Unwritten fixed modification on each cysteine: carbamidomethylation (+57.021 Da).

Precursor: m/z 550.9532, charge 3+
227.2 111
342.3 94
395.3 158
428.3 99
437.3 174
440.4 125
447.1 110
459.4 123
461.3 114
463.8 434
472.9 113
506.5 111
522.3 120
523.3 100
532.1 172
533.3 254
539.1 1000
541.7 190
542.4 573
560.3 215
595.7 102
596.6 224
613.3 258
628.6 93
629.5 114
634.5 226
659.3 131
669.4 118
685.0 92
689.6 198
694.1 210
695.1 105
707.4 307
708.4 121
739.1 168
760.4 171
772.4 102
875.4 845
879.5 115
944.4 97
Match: QSLTNDITAFTNAVR
Reliability: 0.90
Mods: none
Molecular formula: C70H115N21O25
Error: +0.3 ppm
Explained intensity: 33%
Bonds covered: 8 of 14
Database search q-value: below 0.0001
Neutral mass: 1649.838 Da
Marked peaks: b9-H2O²⁺ (463.8), y6 (707.4), y5 (560.3), b13²⁺ (689.6), b8²⁺ (437.3), y7-H2O (760.4), b14²⁺ (739.1), b6 (659.3), y8²⁺ (440.4), y4 (459.4), y6 isotope (708.4), y8 (879.5), b9²⁺ (472.9), b7 (772.4), b8-H2O²⁺ (428.3), b9 (944.4)

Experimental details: Origin (species): Magallana gigas. Recorded for this sample: material: gill mitochondria; extract: phosphoprotein-enriched mitochondrial proteins. enzyme=trypsin. Fragment tolerance: 0.5 m/z.